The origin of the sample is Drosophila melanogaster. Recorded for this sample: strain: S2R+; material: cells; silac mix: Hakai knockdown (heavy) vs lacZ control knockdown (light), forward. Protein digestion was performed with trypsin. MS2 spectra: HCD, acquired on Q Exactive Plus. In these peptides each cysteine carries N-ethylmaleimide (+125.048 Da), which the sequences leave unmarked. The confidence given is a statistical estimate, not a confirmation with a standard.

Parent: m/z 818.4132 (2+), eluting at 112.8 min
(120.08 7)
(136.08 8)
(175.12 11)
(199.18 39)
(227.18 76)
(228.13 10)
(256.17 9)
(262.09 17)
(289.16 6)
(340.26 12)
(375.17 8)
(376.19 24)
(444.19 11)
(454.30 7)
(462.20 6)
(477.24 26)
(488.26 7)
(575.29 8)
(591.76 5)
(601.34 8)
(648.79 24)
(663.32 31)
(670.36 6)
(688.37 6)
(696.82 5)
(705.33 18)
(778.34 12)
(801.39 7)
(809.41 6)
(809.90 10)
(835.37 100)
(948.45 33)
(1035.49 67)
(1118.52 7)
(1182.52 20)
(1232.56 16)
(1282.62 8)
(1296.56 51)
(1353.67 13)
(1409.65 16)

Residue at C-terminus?
R, arginine.

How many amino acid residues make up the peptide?
14 residues long.

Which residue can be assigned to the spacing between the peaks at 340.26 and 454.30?
Measured gap 114.04 versus residue mass 114.04: a match to asparagine (N).

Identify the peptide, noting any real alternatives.
- LLINM[+15.9949]SIGDWTSNR [99%]

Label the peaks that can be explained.
y1 (175.12), a2 (199.18), b2 (227.18), internal-IN (228.13), internal-NM[+15.9949] (262.09), y2 (289.16), b3 (340.26), internal-INM[+15.9949] (375.17), y3 (376.19), b4 (454.30), internal-INM[+15.9949]S (462.20), y4 (477.24), internal-LINM[+15.9949] (488.26), y10++ (591.76), b5 (601.34), y11++ (648.79), y5 (663.32), b6-H2O (670.36), b6 (688.37), y12-NH3++ (696.82), y12++ (705.33), y6 (778.34), precursor-H2O++ (809.41), precursor-NH3++ (809.90), y7 (835.37), y8 (948.45), y9 (1035.49), y10-CH4SO (1118.52), y10 (1182.52), y11-CH4SO (1232.56), y11 (1296.56), y12 (1409.65)